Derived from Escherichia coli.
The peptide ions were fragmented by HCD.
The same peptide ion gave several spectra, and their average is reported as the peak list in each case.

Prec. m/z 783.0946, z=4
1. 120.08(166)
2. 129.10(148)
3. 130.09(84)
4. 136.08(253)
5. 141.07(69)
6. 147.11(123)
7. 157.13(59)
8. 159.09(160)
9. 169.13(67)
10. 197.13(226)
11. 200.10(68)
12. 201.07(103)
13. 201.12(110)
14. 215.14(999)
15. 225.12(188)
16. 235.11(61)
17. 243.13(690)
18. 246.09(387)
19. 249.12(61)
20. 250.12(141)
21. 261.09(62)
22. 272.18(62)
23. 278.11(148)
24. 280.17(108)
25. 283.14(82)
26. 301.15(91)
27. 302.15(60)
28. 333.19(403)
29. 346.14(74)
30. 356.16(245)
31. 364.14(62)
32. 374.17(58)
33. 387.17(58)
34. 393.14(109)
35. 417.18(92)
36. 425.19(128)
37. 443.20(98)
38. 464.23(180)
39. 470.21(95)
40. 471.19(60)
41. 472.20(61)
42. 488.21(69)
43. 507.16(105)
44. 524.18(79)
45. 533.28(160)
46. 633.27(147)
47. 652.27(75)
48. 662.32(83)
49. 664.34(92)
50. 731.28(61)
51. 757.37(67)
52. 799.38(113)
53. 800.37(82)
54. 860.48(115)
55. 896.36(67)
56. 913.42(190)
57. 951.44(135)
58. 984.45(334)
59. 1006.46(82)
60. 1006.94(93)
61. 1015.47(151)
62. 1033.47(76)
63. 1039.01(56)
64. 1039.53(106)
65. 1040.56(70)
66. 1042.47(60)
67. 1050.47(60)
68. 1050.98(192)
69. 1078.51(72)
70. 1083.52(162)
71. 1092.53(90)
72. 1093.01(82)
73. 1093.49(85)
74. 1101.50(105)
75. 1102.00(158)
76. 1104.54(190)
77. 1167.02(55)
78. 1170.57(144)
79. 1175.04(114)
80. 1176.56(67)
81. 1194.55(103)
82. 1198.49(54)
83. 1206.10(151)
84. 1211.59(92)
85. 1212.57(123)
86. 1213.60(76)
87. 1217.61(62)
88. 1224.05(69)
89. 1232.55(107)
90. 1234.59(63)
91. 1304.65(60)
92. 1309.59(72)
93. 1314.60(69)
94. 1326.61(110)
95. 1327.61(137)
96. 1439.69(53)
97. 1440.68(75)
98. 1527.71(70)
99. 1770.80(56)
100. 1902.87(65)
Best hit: ELMNYDFTAQM[Oxidation]ENSLDQVANHEAEWK
Match confidence: confident
Modified residues: oxidation on M11
Theoretical neutral mass: 3128.3492 Da
Share of listed intensity explained: 58%
Cleavages seen: 14 of 25
Protein match: DNA topoisomerase 1 (topA, P06612)
Location: 536-561
Species: Escherichia coli
Explained peaks:
ion	m/z
y1 +K	147.11
y2 +W	333.19
y4 +AE	533.28
y5 +E	662.32
y6 +H	799.38
y7 +N	913.42
y8 +A	984.45
y9 +V	1083.52
y10 +Q	1211.59
y11 +D	1326.61
y12 +L	1439.69
b2 +EL	243.13
b3 +M	374.17
b4 +N	488.21
y1-H2O	129.10
y1-NH3	130.09
y10-NH3	1194.55
y11-NH3	1309.59
b2-H2O	225.12
b3-H2O	356.16
b4-H2O	470.21
b4-NH3	471.19
b5-H2O	633.27
b7-NH3	896.36
a2	215.14
int. AQ	200.10
int. SL	201.12
int. MN	246.09
int. FT	249.12
int. NY-CO	250.12
int. NY	278.11
int. TAQ-H2O	283.14
int. TAQ	301.15
int. AEW	387.17
int. NYD	393.14
int. MNYD	524.18
F immonium	120.08
Y immonium	136.08
W immonium	159.09
y6+i	800.37
y10+i	1212.57
y10+2i	1213.60
y11+i	1327.61
y12+i	1440.68